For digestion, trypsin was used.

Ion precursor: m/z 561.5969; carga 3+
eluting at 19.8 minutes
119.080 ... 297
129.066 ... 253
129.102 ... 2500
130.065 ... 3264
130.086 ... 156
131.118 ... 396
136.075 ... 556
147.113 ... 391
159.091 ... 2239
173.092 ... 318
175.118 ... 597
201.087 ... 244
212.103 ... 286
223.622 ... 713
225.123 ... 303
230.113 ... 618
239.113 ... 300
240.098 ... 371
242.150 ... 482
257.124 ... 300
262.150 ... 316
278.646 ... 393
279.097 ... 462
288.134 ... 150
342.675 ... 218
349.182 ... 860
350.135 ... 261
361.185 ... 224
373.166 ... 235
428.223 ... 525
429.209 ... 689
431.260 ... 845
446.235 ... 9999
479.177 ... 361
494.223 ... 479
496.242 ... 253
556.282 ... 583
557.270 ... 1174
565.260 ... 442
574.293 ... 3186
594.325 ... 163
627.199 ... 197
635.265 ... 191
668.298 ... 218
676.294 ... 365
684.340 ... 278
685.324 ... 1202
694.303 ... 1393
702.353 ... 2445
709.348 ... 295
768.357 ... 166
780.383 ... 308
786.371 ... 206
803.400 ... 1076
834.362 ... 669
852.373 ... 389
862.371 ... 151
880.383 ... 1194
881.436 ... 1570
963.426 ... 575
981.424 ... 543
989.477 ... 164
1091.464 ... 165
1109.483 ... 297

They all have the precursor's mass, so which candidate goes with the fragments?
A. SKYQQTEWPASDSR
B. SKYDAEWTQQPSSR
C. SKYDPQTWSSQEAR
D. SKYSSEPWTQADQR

SKYDAEWTQQPSSR, candidate B. b and y ions matched: 2 for A, 15 for B, 2 for C and 1 for D.

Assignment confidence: almost certain, 98%
Marked peaks:
y1 +R: 175.118
y2 +S: 262.150
y3 +S: 349.182
y4 +P: 446.235
y4²⁺: 223.622
y5 +Q: 574.293
y6 +Q: 702.353
y7 +T: 803.400
y8 +W: 989.477
b4: 494.223
b5 +A: 565.260
b6 +E: 694.303
b7 +W: 880.383
b8 +T: 981.424
b9 +Q: 1109.483
y4-H2O: 428.223
y4-NH3: 429.209
y5-H2O: 556.282
y5-NH3: 557.270
y5-H2O²⁺: 278.646
y6-H2O: 684.340
y6-NH3: 685.324
y6-H2O²⁺: 342.675
y7-NH3: 786.371
b3-H2O: 361.185
b6-H2O: 676.294
b7-H2O: 862.371
b8-H2O: 963.426
internal AE-CO: 173.092
internal AE: 201.087
internal TQ-H2O: 212.103
internal TQ: 230.113
internal QQ: 257.124
internal YD: 279.097
internal WT: 288.134
internal YDA: 350.135
internal YDAE: 479.177
imm Y: 136.075
imm W: 159.091